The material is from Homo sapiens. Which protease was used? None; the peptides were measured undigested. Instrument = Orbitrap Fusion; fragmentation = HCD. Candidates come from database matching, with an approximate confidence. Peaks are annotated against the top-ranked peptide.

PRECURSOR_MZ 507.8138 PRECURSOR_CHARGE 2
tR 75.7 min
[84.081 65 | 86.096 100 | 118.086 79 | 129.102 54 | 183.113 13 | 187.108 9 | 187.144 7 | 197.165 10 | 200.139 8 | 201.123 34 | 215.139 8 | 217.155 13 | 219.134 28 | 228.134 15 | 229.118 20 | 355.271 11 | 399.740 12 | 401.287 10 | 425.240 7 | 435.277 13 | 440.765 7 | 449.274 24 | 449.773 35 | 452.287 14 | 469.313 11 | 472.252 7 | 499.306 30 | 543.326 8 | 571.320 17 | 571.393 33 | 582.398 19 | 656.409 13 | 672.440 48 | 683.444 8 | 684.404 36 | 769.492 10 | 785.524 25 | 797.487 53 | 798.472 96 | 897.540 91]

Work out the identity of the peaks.
* 84.081 = immonium K-NH3
* 86.096 = immonium L/I
* 118.086 = y1
* 187.144 = IT-CO internal
* 200.139 = LN-CO internal
* 215.139 = IT internal
* 217.155 = y2
* 228.134 = LN internal
* 355.271 = b3
* 399.740 = b7(2+)
* 440.765 = b8-NH3(2+)
* 449.274 = b8(2+)
* 452.287 = b4-NH3
* 469.313 = b4
* 582.398 = b5
* 683.444 = b6
* 798.472 = b7
* 897.540 = b8

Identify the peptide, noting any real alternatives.
1. KILNITDVV (prob. 0.99)

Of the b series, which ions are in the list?
b3, b4, b5, b6, b7 and b8.

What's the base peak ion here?
m/z: 86.096 | Ion: immonium L/I | Description: the immonium ion of leucine or isoleucine

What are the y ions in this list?
y1 and y2.